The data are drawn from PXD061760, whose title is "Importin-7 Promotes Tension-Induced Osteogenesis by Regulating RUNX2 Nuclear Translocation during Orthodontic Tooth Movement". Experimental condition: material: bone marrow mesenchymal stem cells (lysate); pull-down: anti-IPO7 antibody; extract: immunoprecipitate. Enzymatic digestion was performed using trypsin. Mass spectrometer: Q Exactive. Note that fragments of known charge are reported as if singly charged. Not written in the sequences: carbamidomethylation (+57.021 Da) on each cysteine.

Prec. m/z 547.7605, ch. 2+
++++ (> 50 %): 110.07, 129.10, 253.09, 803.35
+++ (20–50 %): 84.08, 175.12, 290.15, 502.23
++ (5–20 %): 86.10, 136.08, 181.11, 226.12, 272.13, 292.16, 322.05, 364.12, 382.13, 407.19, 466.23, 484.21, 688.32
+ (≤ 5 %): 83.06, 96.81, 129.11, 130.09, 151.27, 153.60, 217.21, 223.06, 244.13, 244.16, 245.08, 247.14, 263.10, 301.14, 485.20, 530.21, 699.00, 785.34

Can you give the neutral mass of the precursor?
Computed: 1093.506 Da. Method: (m/z − 1.00728) × 2.

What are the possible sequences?
YKDSVPDN(deam)R (confidence 0.99)

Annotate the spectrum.
175.12 [y1] | 290.15 [y2] | 502.23 [y4] | 688.32 [y6] | 803.35 [y7] | 466.23 [y8^2+] | 292.16 [b2] | 407.19 [b3] | 272.13 [y2-18] | 484.21 [y4-18] | 485.20 [y4-17] | 785.34 [y7-18] | 84.08 [immonium K-17] | 129.11 [immonium R] | 136.08 [immonium Y]

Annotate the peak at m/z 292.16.
m/z 292.16 is identified as b2, representing the first 2 residues (YK), charge 1+.